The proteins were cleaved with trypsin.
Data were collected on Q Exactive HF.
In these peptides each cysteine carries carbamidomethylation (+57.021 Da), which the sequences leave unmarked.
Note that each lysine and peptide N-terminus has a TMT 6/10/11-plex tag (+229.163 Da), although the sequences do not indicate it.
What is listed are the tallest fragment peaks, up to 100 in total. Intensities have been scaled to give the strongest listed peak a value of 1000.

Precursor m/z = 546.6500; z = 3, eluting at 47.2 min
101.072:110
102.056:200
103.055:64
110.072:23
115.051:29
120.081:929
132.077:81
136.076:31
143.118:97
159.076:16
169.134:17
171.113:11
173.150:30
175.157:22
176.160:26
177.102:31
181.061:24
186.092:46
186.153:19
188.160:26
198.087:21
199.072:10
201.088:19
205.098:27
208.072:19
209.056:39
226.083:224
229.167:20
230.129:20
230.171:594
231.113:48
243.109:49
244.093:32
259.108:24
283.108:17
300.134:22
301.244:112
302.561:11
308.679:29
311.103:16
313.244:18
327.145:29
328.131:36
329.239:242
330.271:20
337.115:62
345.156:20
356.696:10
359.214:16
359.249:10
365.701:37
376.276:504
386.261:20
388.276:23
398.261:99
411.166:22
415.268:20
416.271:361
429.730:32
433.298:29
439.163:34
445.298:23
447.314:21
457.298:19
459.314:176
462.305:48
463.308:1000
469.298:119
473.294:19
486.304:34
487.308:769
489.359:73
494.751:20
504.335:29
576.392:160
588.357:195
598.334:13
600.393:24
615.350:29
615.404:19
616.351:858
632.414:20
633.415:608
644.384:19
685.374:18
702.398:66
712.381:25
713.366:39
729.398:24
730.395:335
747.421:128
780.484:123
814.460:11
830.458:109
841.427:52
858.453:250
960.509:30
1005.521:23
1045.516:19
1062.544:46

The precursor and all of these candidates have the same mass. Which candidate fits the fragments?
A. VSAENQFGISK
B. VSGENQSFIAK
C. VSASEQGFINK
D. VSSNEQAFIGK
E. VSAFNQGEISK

A; VSAENQFGISK. Matches among the b and y ions: 13 for A, 5 for B, 4 for C, 4 for D and 7 for E.

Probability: 99%
Explained peaks:
* 101.072 = immonium Q
* 102.056 = immonium E
* 120.081 = immonium F
* 143.118 = internal GI-CO
* 159.076 = internal SA
* 171.113 = internal GI
* 177.102 = internal FG-CO
* 201.088 = internal AE
* 205.098 = internal FG
* 226.083 = internal EN-H2O
* 230.171 = tag ion
* 243.109 = internal NQ
* 244.093 = internal EN
* 301.244 = a1
* 329.239 = b1
* 359.249 = y1-NH3
* 376.276 = y1
* 388.276 = a2
* 398.261 = b2-H2O
* 416.271 = b2
* 445.298 = y2-H2O
* 459.314 = a3
* 463.308 = y2
* 469.298 = b3-H2O
* 487.308 = b3
* 576.392 = y3
* 588.357 = a4
* 615.404 = y4-H2O
* 616.351 = b4
* 633.415 = y4
* 702.398 = a5
* 712.381 = b5-H2O
* 713.366 = b5-NH3
* 730.395 = b5
* 780.484 = y5
* 830.458 = a6
* 841.427 = b6-NH3
* 858.453 = b6
* 1005.521 = b7
* 1045.516 = b8-NH3
* 1062.544 = b8